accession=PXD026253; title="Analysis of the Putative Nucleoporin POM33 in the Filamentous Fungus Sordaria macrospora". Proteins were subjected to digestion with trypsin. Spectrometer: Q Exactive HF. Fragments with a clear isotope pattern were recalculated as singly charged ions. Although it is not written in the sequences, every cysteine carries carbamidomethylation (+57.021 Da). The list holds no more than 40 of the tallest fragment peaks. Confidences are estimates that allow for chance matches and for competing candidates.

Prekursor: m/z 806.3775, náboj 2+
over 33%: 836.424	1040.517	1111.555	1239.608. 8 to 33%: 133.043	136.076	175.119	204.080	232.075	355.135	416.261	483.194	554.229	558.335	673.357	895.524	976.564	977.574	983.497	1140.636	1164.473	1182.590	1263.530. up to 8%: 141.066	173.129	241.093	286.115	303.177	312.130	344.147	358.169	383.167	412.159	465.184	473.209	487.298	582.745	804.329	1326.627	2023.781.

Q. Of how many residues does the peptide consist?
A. It contains 18 residues.

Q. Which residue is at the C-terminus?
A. R, that is, arginine.

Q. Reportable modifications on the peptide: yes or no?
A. No, none to report.

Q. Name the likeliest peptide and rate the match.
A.
- GGGGGSGAAGFYDAALQR 99%

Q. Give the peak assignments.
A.
136.076  imm(Y)
175.119  y1+
286.115  b5+
303.177  y2+
355.135  b6-H2O+
412.159  b7-H2O+
416.261  y3+
483.194  b8-H2O+
487.298  y4+
554.229  b9-H2O+
558.335  y5+
673.357  y6+
836.424  y7+
983.497  y8+
1040.517  y9+
1111.555  y10+
1182.590  y11+
1239.608  y12+
1326.627  y13+

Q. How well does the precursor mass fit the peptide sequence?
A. We calculate m/z 806.3791, so the error is -2.0 ppm.

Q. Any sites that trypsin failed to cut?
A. It has none.

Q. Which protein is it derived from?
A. Major facilitator superfamily (MFS) profile domain-containing protein (SMACR_06377, A0A8S8ZNQ2), residues 2 to 19.

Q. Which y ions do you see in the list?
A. y1, y2, y3, y4, y5, y6, y7, y8, y9, y10, y11, y12 and y13.